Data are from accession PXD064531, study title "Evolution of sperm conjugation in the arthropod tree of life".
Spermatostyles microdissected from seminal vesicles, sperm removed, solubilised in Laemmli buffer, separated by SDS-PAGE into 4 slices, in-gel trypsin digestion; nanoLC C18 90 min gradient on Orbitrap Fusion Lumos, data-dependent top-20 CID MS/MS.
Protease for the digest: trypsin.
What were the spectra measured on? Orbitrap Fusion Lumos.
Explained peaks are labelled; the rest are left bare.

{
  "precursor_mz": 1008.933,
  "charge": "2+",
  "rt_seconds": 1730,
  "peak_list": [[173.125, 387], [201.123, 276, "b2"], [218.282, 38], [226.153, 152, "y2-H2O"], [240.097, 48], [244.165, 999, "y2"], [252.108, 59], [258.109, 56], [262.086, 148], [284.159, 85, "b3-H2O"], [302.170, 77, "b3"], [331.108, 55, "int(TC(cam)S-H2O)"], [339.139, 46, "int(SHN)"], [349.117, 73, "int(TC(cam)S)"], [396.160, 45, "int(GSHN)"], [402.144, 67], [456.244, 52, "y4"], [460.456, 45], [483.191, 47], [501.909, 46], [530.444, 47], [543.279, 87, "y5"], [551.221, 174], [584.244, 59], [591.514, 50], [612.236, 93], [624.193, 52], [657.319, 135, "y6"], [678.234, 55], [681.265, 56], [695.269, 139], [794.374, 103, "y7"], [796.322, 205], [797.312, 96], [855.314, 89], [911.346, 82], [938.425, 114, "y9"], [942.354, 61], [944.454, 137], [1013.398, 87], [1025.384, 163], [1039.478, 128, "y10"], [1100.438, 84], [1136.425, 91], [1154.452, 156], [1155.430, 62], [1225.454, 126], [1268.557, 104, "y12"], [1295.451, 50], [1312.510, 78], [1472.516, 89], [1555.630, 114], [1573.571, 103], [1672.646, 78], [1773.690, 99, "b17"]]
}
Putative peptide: TVTC(cam)SAENDTGSHNSPDPK
Match probability: 99%
Alternative assignments: none
Modified residues: carbamidomethylation on C4
Monoisotopic mass: 2015.8491 Da
Share of listed intensity explained: 42%
Backbone bonds with an ion: 10 of 18
From protein: Reelin domain-containing protein (g.28796, A0A1B6GM54)
Location: 106-124
Order not fixed by the main ion series: T1-V2, C4-E7, N8-D9, G11-S12, P16-D17, P18-K19